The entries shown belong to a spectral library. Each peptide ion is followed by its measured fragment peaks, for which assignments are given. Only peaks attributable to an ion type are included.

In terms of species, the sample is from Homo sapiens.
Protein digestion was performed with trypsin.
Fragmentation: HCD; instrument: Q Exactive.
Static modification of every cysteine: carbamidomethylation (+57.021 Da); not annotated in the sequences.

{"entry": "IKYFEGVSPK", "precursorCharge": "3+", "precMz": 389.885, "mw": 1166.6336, "data": [[101.108, 5, "K immonium"], [102.055, 15, "E immonium"], [120.081, 61, "F immonium"], [129.102, 100, "y(1)-H2O+"], [130.086, 17, "y(1)-NH3+"], [136.076, 50, "Y immonium"], [147.113, 30, "y(1)+"], [157.097, 20, "y(3)-H2O++"], [185.092, 9, "SP internal"], [187.107, 2, "VS internal"], [226.154, 17, "y(2)-H2O+"], [242.186, 4, "b(2)+"], [244.165, 72, "y(2)+"], [277.118, 4, "FE internal"], [283.144, 15, "YF-CO internal"], [292.167, 3, "KY internal"], [311.138, 6, "YF internal"], [313.187, 3, "y(3)-H2O+"], [331.197, 43, "y(3)+"], [334.139, 3, "FEG internal"], [405.252, 4, "b(3)+"], [430.266, 3, "y(4)+"], [439.232, 3, "KYF internal"], [487.287, 23, "y(5)+"], [568.276, 3, "KYFE internal"], [598.318, 6, "y(6)-H2O+"], [616.331, 5, "y(6)+"], [763.394, 6, "y(7)+"], [908.449, 3, "y(8)-H2O+"], [926.464, 5, "y(8)+"]]}
Certainty: confident, 99%

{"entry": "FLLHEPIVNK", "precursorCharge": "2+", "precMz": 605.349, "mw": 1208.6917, "data": [[102.055, 7, "E immonium"], [110.071, 40, "H immonium"], [120.081, 56, "F immonium"], [129.102, 100, "y(1)-H2O+"], [130.086, 18, "y(1)-NH3+"], [147.112, 37, "y(1)+"], [233.164, 42, "a(2)+"], [244.128, 12, "y(2)-NH3+"], [261.157, 51, "b(2)+"], [360.224, 15, "y(3)+"], [380.190, 13, "LHE internal"], [418.733, 18, "y(7)++"], [475.278, 10, "b(8)++"], [477.244, 8, "LHEP internal"], [483.307, 8, "a(4)+"], [511.306, 11, "b(4)+"], [570.358, 31, "y(5)+"], [596.339, 17, "prec-H2O++"], [640.344, 28, "b(5)+"], [681.391, 8, "y(6)-H2O+"], [699.402, 11, "y(6)+"], [836.457, 11, "y(7)+"], [850.476, 10, "b(7)+"], [949.538, 11, "b(8)+"]]}
Certainty: fairly confident, 90%

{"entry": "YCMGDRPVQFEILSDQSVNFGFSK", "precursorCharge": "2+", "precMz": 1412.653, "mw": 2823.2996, "data": [[120.081, 47, "F immonium"], [129.102, 28, "y(1)-H2O+"], [136.076, 10, "Y immonium"], [147.112, 17, "y(1)+"], [216.133, 24, "y(2)-H2O+"], [234.144, 67, "y(2)+"], [324.100, 20, "b(2)+"], [381.212, 39, "y(3)+"], [438.234, 100, "y(4)+"], [585.303, 75, "y(5)+"], [682.316, 18, "y(6)-NH3+"], [699.343, 73, "y(6)+"], [783.284, 10, "b(6)+"], [798.407, 21, "y(7)+"], [885.444, 17, "y(8)+"], [979.397, 16, "b(8)+"], [996.465, 19, "y(9)-NH3+"], [1013.493, 27, "y(9)+"], [1215.545, 24, "y(11)+"], [1383.556, 27, "b(11)+"], [1403.675, 20, "prec-H2O++"], [1404.146, 30, "prec-NH3++"], [1496.653, 15, "b(12)+"], [1609.716, 24, "b(13)+"]]}
Certainty: confident, 99%

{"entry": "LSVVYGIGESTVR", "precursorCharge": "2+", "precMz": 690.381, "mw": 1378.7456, "data": [[102.055, 6, "E immonium"], [136.075, 49, "Y immonium"], [143.117, 12, "GI-CO internal"], [159.112, 7, "SV-CO internal"], [171.112, 13, "GI internal"], [171.149, 14, "VV-CO internal"], [173.128, 15, "a(2)+"], [175.119, 26, "y(1)+"], [183.112, 13, "b(2)-H2O+"], [187.107, 10, "SV internal"], [199.143, 8, "VV internal"], [201.123, 24, "b(2)+"], [235.143, 7, "VY-CO internal"], [263.137, 4, "VY internal"], [268.166, 6, "SVV-H2O internal"], [282.180, 74, "b(3)-H2O+"], [286.175, 10, "SVV internal"], [300.191, 24, "b(3)+"], [320.159, 8, "VYG internal"], [334.176, 6, "YGI internal"], [371.266, 4, "a(4)+"], [399.258, 6, "b(4)+"], [445.241, 6, "y(4)-NH3+"], [462.265, 16, "y(4)+"], [591.307, 7, "y(5)+"], [648.329, 56, "y(6)+"], [761.408, 14, "y(7)+"], [818.433, 96, "y(8)+"], [981.495, 100, "y(9)+"], [1080.561, 32, "y(10)+"]]}
Certainty: confident, 99%